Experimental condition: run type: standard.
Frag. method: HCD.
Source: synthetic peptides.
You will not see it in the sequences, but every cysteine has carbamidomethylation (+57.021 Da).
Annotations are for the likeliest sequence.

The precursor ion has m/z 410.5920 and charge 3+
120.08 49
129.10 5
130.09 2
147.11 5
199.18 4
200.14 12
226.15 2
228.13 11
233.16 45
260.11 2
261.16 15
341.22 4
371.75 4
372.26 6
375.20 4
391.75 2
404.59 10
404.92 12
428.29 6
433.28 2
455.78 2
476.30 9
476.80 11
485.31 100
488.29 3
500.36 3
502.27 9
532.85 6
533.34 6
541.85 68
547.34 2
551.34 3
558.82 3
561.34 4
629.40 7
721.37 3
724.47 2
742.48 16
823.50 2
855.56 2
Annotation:
y1 +K	147.11
y3 +PK	372.26
y4 +K	500.36
y5 +E	629.40
y6 +L	742.48
y6^2	371.75
y7 +I	855.56
y7^2	428.29
y8^2 +N	485.31
y9^2 +L	541.85
b2 +FL	261.16
b3 +N	375.20
b4 +I	488.29
y1-H2O	129.10
y1-NH3	130.09
y6-H2O	724.47
y8-H2O^2	476.30
y8-NH3^2	476.80
y9-H2O^2	532.85
y9-NH3^2	533.34
a2	233.16
prec-H2O^3	404.59
prec-NH3^3	404.92
int(LN-CO)	200.14
int(KP)	226.15
int(LN)	228.13
int(LNI)	341.22
imm F	120.08
Best hit: FLNILEKPKK, firm, 99%
PTMs: none; Chemical formula: C59H100N14O14; Calculated monoisotopic mass: 1228.7543 Da; Backbone bonds with an ion: 8 of 9